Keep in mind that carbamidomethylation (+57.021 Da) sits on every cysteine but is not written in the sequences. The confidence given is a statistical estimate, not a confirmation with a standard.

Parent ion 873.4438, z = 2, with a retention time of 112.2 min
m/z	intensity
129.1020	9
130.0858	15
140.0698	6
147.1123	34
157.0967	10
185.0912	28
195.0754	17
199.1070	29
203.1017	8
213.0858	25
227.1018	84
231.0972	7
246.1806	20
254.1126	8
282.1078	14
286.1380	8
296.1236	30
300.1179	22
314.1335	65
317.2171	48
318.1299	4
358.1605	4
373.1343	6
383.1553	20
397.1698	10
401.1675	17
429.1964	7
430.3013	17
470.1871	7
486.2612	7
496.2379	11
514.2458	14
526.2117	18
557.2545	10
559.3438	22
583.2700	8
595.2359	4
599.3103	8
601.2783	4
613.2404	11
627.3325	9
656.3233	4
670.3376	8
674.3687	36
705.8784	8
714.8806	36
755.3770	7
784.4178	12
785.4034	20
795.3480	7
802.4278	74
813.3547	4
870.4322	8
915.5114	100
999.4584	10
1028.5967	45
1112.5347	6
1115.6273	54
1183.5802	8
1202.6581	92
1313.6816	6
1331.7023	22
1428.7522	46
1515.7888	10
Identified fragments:
915.5114,y8
1202.6581,y11
227.1018,internal-PE
802.4278,y7
314.1335,internal-SPE
1115.6273,y10
317.2171,y3
1428.7522,y13
1028.5967,y9
714.8806,y13(2+)
674.3687,y6
147.1123,y1
296.1236,internal-SPE-18
199.1070,internal-PE-28
185.0912,internal-SP
213.0858,b2-18
300.1179,b3-18
1331.7023,y12
559.3438,y5
785.4034,y7-17
246.1806,y2
526.2117,b5-18
401.1675,internal-SPES
430.3013,y4
130.0858,y1-17
514.2458,internal-PESSL
784.4178,y7-18
613.2404,b6-18
157.0967,internal-SP-28
397.1698,b4-18
1515.7888,y14
129.1020,y1-18
627.3325,internal-PESSLI
705.8784,y13-18(2+)
203.1017,a2
286.1380,internal-TSP
231.0972,b2
429.1964,internal-DEIA
373.1343,internal-QDE
1313.6816,y12-18
358.1605,internal-DEI
813.3547,b8-18
318.1299,b3
Possible peptides:
1. ETSPESSLIQDEIAVK, probability 99%
Modified residues: none
Elemental formula: C74H124N18O30
Mass error: -0.0 ppm
Explained intensity: 86%
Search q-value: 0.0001
Order not shown by the fragments: E1-T2

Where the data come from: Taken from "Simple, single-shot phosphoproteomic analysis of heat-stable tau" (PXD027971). Species listed for the study: Macaca mulatta and Rattus norvegicus. Protein digestion was performed with trypsin. Instrument used: Q Exactive.